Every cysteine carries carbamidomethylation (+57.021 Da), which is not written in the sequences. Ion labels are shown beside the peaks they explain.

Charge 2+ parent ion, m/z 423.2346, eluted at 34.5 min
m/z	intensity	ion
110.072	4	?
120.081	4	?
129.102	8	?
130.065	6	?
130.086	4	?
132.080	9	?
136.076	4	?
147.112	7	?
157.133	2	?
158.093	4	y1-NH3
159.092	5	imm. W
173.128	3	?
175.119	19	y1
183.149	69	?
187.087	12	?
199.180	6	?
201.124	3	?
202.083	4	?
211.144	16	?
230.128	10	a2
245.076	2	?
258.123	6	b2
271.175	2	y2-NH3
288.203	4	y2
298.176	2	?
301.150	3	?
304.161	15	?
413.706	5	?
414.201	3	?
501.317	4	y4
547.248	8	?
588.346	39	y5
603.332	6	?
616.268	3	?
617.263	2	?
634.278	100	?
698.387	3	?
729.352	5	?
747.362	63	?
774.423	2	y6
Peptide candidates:
  AWSNVLR | firm
PTMs: none
Formula: C38H60N12O10
Calculated monoisotopic mass: 844.4555 Da
Explained intensity: 20%
Cleavages seen: 5 of 6
Measured neutral mass: 844.455 Da

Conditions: Species listed for the study: Homo sapiens and Mus musculus. Sample conditions: strain: C57BL/6; material: cerebellum; genotype: Sacs knockout; extract: whole tissue lysate (8 M urea); method: Orbitrap Exploris 480. Proteins were digested with trypsin. Fragmentation technique: HCD.